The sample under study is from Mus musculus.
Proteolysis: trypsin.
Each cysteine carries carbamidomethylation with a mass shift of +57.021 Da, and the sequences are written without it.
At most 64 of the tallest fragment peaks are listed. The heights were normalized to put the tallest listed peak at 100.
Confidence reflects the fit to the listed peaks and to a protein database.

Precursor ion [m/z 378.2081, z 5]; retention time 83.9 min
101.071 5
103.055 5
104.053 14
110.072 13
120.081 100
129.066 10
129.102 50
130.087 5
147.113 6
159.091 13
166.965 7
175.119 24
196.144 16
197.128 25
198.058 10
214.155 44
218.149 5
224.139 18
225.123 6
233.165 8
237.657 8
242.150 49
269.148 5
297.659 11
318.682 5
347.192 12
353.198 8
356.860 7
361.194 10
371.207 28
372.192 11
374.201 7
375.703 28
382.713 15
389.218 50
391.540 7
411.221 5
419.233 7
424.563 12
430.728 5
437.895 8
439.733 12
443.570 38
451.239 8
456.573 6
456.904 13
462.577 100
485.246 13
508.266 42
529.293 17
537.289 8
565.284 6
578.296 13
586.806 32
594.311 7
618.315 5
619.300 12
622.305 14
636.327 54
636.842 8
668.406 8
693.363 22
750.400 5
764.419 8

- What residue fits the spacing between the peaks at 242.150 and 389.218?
  Gap 147.068: phenylalanine (F), residue mass 147.068.

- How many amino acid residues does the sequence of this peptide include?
  15 residues in total.

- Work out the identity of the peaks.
  462.577 → y11+++
120.081 → imm. F
636.327 → y4
389.218 → b3
242.150 → b2
214.155 → a2
508.266 → y3
443.570 → y10+++
586.806 → y8++
371.207 → b3-H2O
175.119 → y1
693.363 → y11++
224.139 → b2-H2O
529.293 → y7++
382.713 → y5++
110.072 → imm. H
578.296 → y8-NH3++
159.091 → imm. W
424.563 → y9+++
619.300 → y4-NH3
372.192 → b3-NH3
361.194 → y2
537.289 → internal DRHK
764.419 → y5
353.198 → y7+++
451.239 → y6++
374.201 → y5-NH3++
391.540 → y8+++
225.123 → b2-NH3
101.071 → a1
618.315 → y4-H2O

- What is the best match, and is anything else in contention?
  QIFLGGVDRHKQFWR (0.99)

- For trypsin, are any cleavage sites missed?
  2, C-terminal to R9 and K11.

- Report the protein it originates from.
  ADP/ATP translocase 1 (Slc25a4, P48962), residues 97 to 111.